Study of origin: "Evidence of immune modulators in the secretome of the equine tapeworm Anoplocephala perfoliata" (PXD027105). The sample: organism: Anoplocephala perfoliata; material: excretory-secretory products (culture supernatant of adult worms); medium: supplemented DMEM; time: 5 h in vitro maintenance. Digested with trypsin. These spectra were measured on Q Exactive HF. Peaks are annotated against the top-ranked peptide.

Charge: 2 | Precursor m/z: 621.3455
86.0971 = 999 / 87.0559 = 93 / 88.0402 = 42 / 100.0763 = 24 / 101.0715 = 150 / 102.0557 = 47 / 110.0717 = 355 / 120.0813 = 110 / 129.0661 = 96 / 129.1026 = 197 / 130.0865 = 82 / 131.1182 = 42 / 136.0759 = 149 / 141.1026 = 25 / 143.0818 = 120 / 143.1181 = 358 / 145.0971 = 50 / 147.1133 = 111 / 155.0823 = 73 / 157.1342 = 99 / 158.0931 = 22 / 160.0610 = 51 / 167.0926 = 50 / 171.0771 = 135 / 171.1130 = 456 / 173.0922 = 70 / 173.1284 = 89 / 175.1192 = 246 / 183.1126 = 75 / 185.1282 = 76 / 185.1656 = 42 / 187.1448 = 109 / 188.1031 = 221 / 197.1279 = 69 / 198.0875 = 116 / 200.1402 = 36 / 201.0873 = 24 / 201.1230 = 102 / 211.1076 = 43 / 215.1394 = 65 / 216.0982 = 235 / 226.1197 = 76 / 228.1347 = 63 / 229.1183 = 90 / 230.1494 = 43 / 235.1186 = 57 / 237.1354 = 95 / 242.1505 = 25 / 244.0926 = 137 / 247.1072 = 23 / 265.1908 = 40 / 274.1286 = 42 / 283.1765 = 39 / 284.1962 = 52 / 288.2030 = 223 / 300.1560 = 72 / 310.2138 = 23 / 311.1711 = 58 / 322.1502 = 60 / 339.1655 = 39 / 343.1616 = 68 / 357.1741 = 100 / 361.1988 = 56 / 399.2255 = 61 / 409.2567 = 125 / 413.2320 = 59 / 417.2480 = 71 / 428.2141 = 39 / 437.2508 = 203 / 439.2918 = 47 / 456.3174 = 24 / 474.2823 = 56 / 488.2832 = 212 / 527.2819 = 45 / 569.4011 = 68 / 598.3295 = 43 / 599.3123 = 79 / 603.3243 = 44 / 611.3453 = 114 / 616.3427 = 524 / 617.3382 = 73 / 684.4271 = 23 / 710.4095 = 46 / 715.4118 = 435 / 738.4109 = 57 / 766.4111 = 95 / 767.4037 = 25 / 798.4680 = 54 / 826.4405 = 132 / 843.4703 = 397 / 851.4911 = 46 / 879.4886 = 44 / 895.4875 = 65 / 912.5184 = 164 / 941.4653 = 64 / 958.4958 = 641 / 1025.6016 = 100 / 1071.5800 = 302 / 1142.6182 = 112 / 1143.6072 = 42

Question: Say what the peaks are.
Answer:
86.10,L/I immonium
88.04,D immonium
101.07,Q immonium
102.06,E immonium
143.12,a2+
157.13,AL-CO internal
158.09,y1-NH3+
171.11,b2+
173.09,AE-CO internal
175.12,y1+
185.13,AL internal
200.14,QV-CO internal
201.09,AE internal
201.12,LD-CO internal
216.10,DQ-CO internal
228.13,QV internal
229.12,LD internal
244.09,DQ internal
284.20,b3+
288.20,y2+
300.16,ALD internal
343.16,DQV internal
399.23,b4+
413.23,y7-H2O++
417.25,y3+
428.21,ALDQ internal
488.28,y4+
527.28,b5+
598.33,y5-H2O+
599.31,y5-NH3+
616.34,y5+
715.41,y6+
826.44,y7-NH3+
843.47,y7+
941.47,y8-NH3+
958.50,y8+
1071.58,y9+
1142.62,y10+

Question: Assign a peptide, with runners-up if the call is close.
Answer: VALDQVQAEIR (almost certain)

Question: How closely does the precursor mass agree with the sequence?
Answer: m/z (calc) = 621.3461; error = -0.9 ppm.

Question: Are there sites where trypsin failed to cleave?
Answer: It has none.

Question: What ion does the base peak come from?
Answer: Peak at m/z 86.0971, assigned L/I immonium: the immonium ion of leucine or isoleucine.